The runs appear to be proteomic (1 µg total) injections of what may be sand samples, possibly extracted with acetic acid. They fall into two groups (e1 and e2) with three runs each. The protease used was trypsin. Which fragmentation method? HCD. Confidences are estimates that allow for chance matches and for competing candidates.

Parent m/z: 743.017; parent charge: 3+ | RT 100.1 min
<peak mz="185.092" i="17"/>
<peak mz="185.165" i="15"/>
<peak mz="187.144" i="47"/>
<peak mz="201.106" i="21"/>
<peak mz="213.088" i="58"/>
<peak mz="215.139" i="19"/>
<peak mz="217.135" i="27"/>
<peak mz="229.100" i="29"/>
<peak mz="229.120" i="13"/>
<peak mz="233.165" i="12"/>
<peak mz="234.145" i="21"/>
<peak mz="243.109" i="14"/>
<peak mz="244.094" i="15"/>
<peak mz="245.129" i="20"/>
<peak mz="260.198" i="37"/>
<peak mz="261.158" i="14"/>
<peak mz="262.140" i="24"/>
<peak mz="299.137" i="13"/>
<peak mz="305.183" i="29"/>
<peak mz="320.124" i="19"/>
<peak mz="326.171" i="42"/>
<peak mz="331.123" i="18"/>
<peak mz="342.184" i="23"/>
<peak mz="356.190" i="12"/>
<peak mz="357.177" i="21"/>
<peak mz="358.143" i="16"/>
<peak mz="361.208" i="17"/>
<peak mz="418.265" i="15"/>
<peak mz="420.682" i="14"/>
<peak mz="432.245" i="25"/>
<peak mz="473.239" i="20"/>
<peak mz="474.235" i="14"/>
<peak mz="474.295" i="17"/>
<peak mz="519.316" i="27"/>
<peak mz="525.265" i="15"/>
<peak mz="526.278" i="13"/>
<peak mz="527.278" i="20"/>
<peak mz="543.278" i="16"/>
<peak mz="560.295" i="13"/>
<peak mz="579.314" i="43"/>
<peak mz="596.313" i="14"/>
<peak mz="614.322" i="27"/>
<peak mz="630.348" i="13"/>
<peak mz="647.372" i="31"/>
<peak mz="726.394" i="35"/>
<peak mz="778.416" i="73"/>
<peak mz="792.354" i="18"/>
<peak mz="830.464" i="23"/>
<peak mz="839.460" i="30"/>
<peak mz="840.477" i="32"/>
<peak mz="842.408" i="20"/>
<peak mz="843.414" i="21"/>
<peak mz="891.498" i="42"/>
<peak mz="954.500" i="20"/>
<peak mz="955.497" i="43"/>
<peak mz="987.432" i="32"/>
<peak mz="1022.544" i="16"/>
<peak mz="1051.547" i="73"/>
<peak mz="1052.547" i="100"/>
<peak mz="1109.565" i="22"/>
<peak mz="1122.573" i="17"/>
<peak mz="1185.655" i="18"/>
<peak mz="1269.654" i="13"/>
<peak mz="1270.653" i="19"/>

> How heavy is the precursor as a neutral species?
2226.029 Da; that is (m/z − 1.00728) times 3.

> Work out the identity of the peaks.
ion	m/z
y7	778.416
y8	891.498
b9	987.432
y6	647.372
y3	305.183
y5	519.316
y10	1109.565
y2	234.145
b2	185.092
int(PME)	358.143
y9	1022.544
y4	418.265
int(IMQT)	474.235
y6-NH3	630.348
b3	299.137

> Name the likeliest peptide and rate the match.
SPNSPMEPFMSMIMQTLASK
ID confidence: confident, 99%
Other possibilities: nothing close
Probably mixed in: ASGDLVAPMLFAPDLFFGDLK, 3+, precursor 742.05. Ions: y2 260.198, b4 331.123, y4 432.245, b6 543.278, y5 579.314, b9 842.408, y8 954.500, b10 955.497, y9 1051.547, y11 1269.654, b13 1270.653